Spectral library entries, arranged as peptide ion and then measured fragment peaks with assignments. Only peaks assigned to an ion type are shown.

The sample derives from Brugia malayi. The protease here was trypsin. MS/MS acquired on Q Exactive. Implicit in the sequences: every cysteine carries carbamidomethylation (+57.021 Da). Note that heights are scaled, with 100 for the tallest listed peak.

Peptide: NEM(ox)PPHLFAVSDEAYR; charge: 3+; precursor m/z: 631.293
102.055 35.8 = immonium E
110.071 98.2 = immonium H
120.081 74.8 = immonium F
136.075 39.3 = immonium Y
175.119 46.8 = y1
203.066 15.5 = internal-SD
207.124 17.0 = internal-PH-CO
216.097 43.4 = a2
226.082 20.9 = b2-H2O
235.118 50.9 = internal-PH
244.092 42.0 = b2
321.155 15.2 = y2-NH3
391.126 24.3 = b3
409.218 27.3 = y3
538.261 47.4 = y4
653.288 22.8 = y5
740.318 66.6 = y6
751.373 100.0 = y13++
824.891 62.7 = y14++
839.388 29.3 = y7
910.424 34.8 = y8
1057.491 61.3 = y9
1170.578 33.4 = y10
Assignment confidence: very strong, 99%

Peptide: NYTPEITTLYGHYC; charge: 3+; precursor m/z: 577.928
102.055 26.5 = immonium E
110.072 100.0 = immonium H
136.076 74.4 = immonium Y
179.048 21.6 = y1
250.118 37.8 = a2
278.113 32.3 = b2
342.111 22.8 = y2
358.150 39.2 = internal-YGH
379.159 18.0 = b3
479.169 18.6 = y3
536.191 20.1 = y4
699.253 50.2 = y5
812.334 19.2 = y6
Assignment confidence: very strong, 99%